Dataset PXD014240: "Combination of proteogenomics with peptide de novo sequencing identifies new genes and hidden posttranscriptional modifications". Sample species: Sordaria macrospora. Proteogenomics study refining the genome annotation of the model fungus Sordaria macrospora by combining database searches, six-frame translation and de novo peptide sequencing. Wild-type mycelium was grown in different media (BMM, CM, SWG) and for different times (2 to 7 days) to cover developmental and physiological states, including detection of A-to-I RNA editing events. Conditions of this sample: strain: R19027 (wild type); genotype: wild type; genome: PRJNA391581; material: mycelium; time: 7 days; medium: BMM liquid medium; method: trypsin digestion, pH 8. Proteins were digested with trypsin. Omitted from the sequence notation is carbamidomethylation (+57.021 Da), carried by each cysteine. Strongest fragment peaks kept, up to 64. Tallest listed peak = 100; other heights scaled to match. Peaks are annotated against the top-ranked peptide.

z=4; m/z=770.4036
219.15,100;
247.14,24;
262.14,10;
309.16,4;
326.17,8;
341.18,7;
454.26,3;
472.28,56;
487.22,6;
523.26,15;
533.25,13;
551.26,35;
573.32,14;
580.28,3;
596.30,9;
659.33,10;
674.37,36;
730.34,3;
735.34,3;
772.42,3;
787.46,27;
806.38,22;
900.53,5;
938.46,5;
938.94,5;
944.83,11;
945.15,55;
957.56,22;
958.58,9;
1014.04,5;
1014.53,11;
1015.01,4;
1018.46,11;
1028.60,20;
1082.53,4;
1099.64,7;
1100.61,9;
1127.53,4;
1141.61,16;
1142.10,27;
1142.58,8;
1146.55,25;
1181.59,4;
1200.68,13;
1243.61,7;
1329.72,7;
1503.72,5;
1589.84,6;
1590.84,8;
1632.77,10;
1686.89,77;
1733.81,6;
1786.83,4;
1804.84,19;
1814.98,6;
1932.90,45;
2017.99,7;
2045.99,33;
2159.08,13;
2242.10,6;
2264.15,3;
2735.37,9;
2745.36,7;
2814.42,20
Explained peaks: 219.15 a2, 247.14 b2, 262.14 y2, 326.17 internal PLD, 341.18 internal PDK, 454.26 y4-H2O, 472.28 y4, 487.22 internal PPYE, 551.26 internal PTQSH, 573.32 y5, 596.30 internal PSAPDK, 674.37 y6, 787.46 y7, 900.53 y8, 944.83 y27³⁺, 957.56 y9, 1014.04 y19²⁺, 1028.60 y10, 1099.64 y11, 1141.61 y22²⁺, 1146.55 b22²⁺, 1200.68 y12, 1329.72 y13, 1589.84 y15, 1590.84 y15 M+1, 1686.89 y16, 1814.98 y17, 2264.15 y22-H2O, 2735.37 y26, 2814.42 y27-H2O
Ranked matches:
- FVPTQSHPSAPDKPPYETAAGLLTTPLDK - secure, 99%
Modifications: none; Monoisotopic mass: 3077.5710 Da; Mass error: +4.6 ppm; Share of listed intensity explained: 60%; Backbone bonds with an ion: 18 of 28; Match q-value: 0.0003; Termini: one end was not made by the enzyme; Order taken from the database: F1-V2, T4-H7, P8-A10, P11-D12, P15-Y16, P26-L27, D28-K29